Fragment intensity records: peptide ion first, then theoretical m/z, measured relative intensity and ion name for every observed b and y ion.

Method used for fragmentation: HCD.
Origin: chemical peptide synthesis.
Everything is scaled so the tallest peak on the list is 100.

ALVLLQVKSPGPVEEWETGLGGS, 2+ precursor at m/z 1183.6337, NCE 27
1) 185.128 ... 9 b2
2) 284.197 ... 61 b3
3) 390.198 ... 23 y5
4) 397.281 ... 73 b4
5) 491.246 ... 60 y6
6) 510.365 ... 53 b5
7) 620.289 ... 26 y7
8) 638.424 ... 71 b6
9) 737.492 ... 98 b7
10) 780.953 ... 12 b15++
11) 806.368 ... 22 y8
12) 865.587 ... 7 b8
13) 873.993 ... 8 b16++
14) 935.411 ... 9 y9
15) 938.514 ... 29 b17++
16) 952.619 ... 100 b9
17) 985.497 ... 8 y19++
18) 1017.549 ... 29 b19++
19) 1106.693 ... 19 b11
20) 1302.814 ... 20 b13
21) 1414.649 ... 37 y14
22) 1431.857 ... 9 b14
23) 1501.681 ... 12 y15
24) 1629.776 ... 9 y16

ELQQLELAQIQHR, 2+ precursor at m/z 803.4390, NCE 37
1) 175.119 ... 94 y1
2) 312.178 ... 33 y2
3) 371.193 ... 23 b3
4) 440.236 ... 28 y3
5) 499.251 ... 20 b4
6) 553.320 ... 29 y4
7) 681.379 ... 32 y5
8) 752.416 ... 100 y6
9) 865.500 ... 60 y7
10) 994.543 ... 90 y8
11) 1107.627 ... 79 y9
12) 1235.686 ... 31 y10

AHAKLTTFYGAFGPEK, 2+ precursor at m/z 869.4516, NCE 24
1) 147.113 ... 4 y1
2) 209.103 ... 55 b2
3) 280.140 ... 56 b3
4) 373.208 ... 19 y3
5) 408.235 ... 36 b4
6) 430.230 ... 25 y4
7) 521.319 ... 48 b5
8) 577.298 ... 17 y5
9) 622.367 ... 19 b6
10) 648.335 ... 4 y6
11) 705.357 ... 22 y7
12) 723.415 ... 13 b7
13) 729.885 ... 5 y13++
14) 765.404 ... 46 y14++
15) 796.399 ... 15 b15++
16) 833.933 ... 24 y15++
17) 868.420 ... 35 y8
18) 870.483 ... 100 b8
19) 1015.488 ... 18 y9
20) 1033.547 ... 20 b9
21) 1116.536 ... 29 y10
22) 1217.584 ... 69 y11
23) 1308.674 ... 6 b12
24) 1330.668 ... 57 y12
25) 1365.695 ... 13 b13
26) 1458.763 ... 25 y13
27) 1529.800 ... 28 y14

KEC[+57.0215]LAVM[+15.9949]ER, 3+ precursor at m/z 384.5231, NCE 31
1) 175.119 ... 85 y1
2) 209.591 ... 3 b3++
3) 258.145 ... 18 b2
4) 275.636 ... 8 y4++
5) 304.162 ... 30 y2
6) 418.175 ... 75 b3
7) 451.197 ... 100 y3
8) 531.260 ... 52 b4
9) 550.265 ... 47 y4
10) 602.297 ... 40 b5
11) 621.302 ... 9 y5
12) 701.365 ... 4 b6

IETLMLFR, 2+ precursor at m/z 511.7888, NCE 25
1) 175.119 ... 2 y1
2) 243.134 ... 49 b2
3) 322.187 ... 6 y2
4) 340.202 ... 1 y5++
5) 344.182 ... 10 b3
6) 390.725 ... 2 y6++
7) 435.271 ... 11 y3
8) 455.247 ... 1 y7++
9) 457.266 ... 1 b4
10) 566.312 ... 27 y4
11) 588.306 ... 1 b5
12) 679.396 ... 16 y5
13) 701.390 ... 1 b6
14) 780.444 ... 100 y6
15) 909.486 ... 23 y7

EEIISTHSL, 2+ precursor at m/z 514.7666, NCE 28
1) 110.071 ... 2 immonium H
2) 132.102 ... 3 y1
3) 219.134 ... 2 y2
4) 259.092 ... 38 b2
5) 329.182 ... 6 y6++
6) 356.193 ... 17 y3
7) 372.177 ... 10 b3
8) 385.724 ... 3 y7++
9) 457.241 ... 12 y4
10) 485.261 ... 1 b4
11) 544.273 ... 100 y5
12) 657.357 ... 59 y6
13) 770.441 ... 28 y7
14) 899.483 ... 2 y8

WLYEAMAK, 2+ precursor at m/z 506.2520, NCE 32
1) 147.113 ... 26 y1
2) 218.150 ... 23 y2
3) 300.171 ... 15 b2
4) 349.190 ... 18 y3
5) 420.228 ... 30 y4
6) 549.270 ... 25 y5
7) 712.333 ... 100 y6
8) 825.417 ... 41 y7
9) 865.391 ... 2 b7

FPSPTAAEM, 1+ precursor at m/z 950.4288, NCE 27
1) 245.128 ... 12 b2
2) 279.101 ... 4 y2
3) 332.160 ... 11 b3
4) 421.175 ... 3 y4
5) 530.261 ... 12 b5
6) 601.298 ... 31 b6
7) 619.276 ... 100 y6
8) 672.335 ... 50 b7
9) 706.308 ... 15 y7
10) 801.378 ... 48 b8
11) 803.360 ... 22 y8

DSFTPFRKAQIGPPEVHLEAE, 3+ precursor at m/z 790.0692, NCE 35
1) 148.060 ... 88 y1
2) 203.066 ... 86 b2
3) 219.098 ... 86 y2
4) 348.140 ... 10 y3
5) 350.135 ... 73 b3
6) 451.182 ... 79 b4
7) 461.224 ... 12 y4
8) 462.227 ... 13 y8++
9) 510.753 ... 28 y9++
10) 525.772 ... 16 b9++
11) 589.801 ... 19 b10++
12) 598.283 ... 71 y5
13) 646.343 ... 8 b11++
14) 674.854 ... 13 b12++
15) 697.352 ... 22 y6
16) 723.380 ... 7 b13++
17) 836.428 ... 61 b15++
18) 837.452 ... 25 y15++
19) 885.962 ... 100 b16++
20) 910.986 ... 4 y16++
21) 923.447 ... 30 y8
22) 954.492 ... 33 b17++
23) 959.513 ... 52 y17++
24) 979.500 ... 11 b8
25) 1010.037 ... 13 y18++
26) 1011.034 ... 14 b18++
27) 1020.500 ... 45 y9
28) 1050.537 ... 9 b9
29) 1077.521 ... 34 y10
30) 1083.571 ... 4 y19++
31) 1178.595 ... 11 b10
32) 1190.605 ... 8 y11
33) 1291.679 ... 4 b11
34) 1348.701 ... 4 b12

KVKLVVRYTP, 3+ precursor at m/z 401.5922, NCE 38
1) 116.071 ... 100 y1
2) 217.118 ... 4 y2
3) 228.171 ... 13 b2
4) 356.266 ... 4 b3
5) 469.350 ... 2 b4
6) 536.283 ... 7 y4
7) 568.418 ... 1 b5
8) 635.351 ... 19 y5
9) 667.487 ... 1 b6
10) 734.420 ... 7 y6
11) 847.504 ... 4 y7